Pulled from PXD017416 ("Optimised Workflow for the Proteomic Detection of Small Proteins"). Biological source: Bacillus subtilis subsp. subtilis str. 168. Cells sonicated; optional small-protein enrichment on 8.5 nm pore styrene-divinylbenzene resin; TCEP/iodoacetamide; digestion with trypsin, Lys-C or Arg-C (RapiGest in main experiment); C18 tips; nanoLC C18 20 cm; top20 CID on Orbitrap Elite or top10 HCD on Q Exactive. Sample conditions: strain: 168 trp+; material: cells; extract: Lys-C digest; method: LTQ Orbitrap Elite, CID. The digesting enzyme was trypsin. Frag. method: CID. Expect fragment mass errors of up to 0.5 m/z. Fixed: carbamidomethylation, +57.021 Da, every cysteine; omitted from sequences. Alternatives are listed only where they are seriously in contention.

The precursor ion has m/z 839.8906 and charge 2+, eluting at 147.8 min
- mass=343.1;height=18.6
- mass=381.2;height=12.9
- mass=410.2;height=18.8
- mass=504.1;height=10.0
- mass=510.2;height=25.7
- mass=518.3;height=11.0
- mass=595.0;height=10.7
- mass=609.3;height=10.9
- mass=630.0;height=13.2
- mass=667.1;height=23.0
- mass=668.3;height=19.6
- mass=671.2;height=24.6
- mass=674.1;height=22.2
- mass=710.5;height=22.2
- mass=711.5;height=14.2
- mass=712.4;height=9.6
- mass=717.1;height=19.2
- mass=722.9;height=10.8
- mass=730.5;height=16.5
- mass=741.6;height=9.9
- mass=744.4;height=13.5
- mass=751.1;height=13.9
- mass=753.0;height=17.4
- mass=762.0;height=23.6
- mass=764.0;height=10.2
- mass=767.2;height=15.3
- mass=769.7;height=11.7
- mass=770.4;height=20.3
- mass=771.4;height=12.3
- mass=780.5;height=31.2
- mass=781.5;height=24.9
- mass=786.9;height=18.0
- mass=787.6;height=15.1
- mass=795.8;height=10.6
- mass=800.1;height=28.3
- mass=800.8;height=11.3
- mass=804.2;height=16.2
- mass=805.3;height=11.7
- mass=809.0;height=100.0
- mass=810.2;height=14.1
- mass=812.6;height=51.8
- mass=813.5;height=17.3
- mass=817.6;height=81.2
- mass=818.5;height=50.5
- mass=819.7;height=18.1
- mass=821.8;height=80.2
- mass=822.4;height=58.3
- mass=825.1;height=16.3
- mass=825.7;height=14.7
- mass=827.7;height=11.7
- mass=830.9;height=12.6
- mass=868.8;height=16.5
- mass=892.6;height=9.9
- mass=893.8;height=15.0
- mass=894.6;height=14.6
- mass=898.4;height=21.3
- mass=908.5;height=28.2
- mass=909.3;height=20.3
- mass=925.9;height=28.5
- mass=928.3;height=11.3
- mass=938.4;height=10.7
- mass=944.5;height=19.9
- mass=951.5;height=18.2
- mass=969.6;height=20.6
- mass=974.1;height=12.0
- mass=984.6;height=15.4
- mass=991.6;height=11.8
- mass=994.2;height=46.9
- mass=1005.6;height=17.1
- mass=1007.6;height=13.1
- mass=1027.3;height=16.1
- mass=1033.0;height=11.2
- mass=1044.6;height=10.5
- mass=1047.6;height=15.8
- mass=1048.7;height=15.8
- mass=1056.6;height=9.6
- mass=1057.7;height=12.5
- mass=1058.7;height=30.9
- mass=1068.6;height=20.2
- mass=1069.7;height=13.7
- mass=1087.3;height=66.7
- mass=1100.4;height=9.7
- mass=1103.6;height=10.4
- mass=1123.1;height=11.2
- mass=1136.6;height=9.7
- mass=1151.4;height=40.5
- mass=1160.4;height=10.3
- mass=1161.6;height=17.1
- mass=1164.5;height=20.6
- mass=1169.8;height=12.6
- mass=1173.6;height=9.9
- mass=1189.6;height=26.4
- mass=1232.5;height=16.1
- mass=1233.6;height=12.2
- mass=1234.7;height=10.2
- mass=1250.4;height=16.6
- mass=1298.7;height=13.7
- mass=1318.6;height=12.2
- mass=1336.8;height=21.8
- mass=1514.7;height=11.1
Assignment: [+43.0058]-IGEFMNYATVESFK
Confidence: strong
Mods: carbamylation on the N-terminus
Molecular formula: C76H111N17O24S
Calculated mass: 1677.7709 Da
Mass error: -2.5 ppm
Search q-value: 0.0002
Protein match: Post-transcriptional regulator ComN (comN, O32049)
Residues: 66-79
Taxon: Bacillus subtilis
Order taken from the database: G2-E3, S12-K14
Explained peaks: b3 = 343.1, y3 = 381.2, y4 = 510.2, y5 = 609.3, y6 = 710.5, y13^2 = 762.0, p-18^2 = 830.9, b7 = 898.4, y8 = 944.5, b8-18 = 951.5, b8 = 969.6, y9 = 1058.7, b10 = 1169.8, y10 = 1189.6, b11 = 1298.7, y11 = 1336.8, b13-18 = 1514.7